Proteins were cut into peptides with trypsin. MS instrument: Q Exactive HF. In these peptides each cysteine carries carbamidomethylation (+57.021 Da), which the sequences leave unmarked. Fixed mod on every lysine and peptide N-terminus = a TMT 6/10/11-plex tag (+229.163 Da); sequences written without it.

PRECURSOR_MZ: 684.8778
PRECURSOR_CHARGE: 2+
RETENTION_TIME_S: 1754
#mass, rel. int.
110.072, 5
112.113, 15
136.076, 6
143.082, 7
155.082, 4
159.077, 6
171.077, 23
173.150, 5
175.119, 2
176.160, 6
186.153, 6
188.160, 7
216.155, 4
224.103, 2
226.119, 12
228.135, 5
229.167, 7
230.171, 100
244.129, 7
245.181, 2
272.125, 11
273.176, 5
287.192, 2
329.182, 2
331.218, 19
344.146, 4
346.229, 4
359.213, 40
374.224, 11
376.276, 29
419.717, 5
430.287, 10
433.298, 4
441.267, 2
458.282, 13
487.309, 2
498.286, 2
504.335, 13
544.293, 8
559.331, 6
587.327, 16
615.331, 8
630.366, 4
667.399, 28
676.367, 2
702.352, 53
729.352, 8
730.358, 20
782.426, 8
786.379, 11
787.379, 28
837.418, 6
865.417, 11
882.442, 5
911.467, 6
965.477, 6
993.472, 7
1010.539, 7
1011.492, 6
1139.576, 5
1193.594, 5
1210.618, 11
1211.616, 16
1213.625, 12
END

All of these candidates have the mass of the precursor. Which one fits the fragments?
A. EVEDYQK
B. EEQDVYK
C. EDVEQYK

A, peptide EVEDYQK. The counts of b and y ions that match are 12 for A, 4 for B and 6 for C.

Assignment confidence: secure
Peak labels: cleaved tag = 230.171, b4 = 702.352, b1 = 359.213, y1 = 376.276, y3 = 667.399, a1 = 331.218, b3 = 587.327, y2 = 504.335, b2 = 458.282, b5 = 865.417, a2 = 430.287, y4 = 782.426, y6 = 1010.539, b6 = 993.472, a3 = 559.331, a5 = 837.418, y5 = 911.467, a6 = 965.477, Y immonium = 136.076, int. VED = 344.146, y2-NH3 = 487.309, precursor-NH3++ = 676.367